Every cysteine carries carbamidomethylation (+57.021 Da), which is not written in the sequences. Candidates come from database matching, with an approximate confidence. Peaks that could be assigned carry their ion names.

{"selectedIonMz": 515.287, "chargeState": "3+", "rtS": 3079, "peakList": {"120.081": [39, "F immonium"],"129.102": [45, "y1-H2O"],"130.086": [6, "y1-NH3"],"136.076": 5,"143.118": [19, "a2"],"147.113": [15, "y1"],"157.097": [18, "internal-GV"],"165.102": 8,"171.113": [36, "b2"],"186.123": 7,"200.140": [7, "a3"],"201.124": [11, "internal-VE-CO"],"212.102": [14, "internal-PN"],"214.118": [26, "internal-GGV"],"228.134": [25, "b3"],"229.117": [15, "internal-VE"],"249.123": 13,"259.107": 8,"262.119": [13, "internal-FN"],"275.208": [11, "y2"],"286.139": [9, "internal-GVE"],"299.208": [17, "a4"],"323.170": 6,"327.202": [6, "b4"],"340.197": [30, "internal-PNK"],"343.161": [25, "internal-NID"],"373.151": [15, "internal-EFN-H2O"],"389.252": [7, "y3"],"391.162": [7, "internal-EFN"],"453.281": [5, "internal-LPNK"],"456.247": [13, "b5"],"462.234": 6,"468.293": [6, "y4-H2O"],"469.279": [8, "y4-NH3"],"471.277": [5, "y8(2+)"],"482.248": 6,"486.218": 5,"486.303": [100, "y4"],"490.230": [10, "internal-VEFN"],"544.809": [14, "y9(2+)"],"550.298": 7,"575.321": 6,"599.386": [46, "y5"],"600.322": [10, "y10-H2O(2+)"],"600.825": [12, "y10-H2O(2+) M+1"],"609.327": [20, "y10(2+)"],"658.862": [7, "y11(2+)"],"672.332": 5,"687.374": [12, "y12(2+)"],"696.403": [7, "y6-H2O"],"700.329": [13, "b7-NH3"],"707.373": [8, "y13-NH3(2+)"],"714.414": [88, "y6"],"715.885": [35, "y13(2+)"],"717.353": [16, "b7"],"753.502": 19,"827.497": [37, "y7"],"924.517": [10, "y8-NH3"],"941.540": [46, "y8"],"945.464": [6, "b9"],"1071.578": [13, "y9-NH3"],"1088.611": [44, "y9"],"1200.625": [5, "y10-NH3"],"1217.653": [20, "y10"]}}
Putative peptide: LGGVEFNIDLPNKK
Confidence: 0.99
Other candidates: none
PTMs: none | Calculated monoisotopic mass: 1542.8406 Da | Source protein: Copper transport protein ATOX1 (Atox1, O08997) | Position in protein: 26-39 | Organism: Mus musculus | Observed mass: 1542.839 Da

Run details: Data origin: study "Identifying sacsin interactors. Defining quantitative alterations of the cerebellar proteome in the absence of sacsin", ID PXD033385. Organisms in this study: Homo sapiens and Mus musculus. Sample conditions: strain: C57BL/6; material: cerebellum; genotype: Sacs knockout; extract: whole tissue lysate (8 M urea); method: Orbitrap Exploris 480. Protein cleavage by trypsin. Peptides were fragmented with HCD.